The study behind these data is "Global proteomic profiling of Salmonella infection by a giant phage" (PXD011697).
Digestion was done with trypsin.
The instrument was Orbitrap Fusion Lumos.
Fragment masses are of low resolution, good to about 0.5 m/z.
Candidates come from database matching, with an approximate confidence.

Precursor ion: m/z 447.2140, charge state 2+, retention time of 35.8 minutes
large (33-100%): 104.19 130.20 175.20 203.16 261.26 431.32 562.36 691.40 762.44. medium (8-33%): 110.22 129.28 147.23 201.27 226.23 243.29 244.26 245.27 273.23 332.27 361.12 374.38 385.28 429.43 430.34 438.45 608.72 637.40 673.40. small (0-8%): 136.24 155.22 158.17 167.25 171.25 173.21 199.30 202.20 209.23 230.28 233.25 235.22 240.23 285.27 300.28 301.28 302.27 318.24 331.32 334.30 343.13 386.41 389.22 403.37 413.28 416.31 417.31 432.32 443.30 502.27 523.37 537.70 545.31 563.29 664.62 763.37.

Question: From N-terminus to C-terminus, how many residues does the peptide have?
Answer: Its length is 8 residues.

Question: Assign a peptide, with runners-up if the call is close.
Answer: MAEMGLNK
Confidence: near certain, 99%

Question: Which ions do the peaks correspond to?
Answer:
130.20: y1-NH3
147.23: y1
175.20: a2
203.16: b2
243.29: y2-H2O
244.26: y2-NH3
261.26: y2
332.27: b3
374.38: y3
413.28: y4-H2O
431.32: y4
432.32: y4 iso1
438.45: precursor-H2O²⁺
502.27: b5-H2O
545.31: y5-NH3
562.36: y5
563.29: y5 iso1
673.40: y6-H2O
691.40: y6
762.44: y7
763.37: y7 iso1

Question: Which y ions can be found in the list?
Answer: y1, y2, y3, y4, y5, y6 and y7.

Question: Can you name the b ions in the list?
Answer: b2 and b3.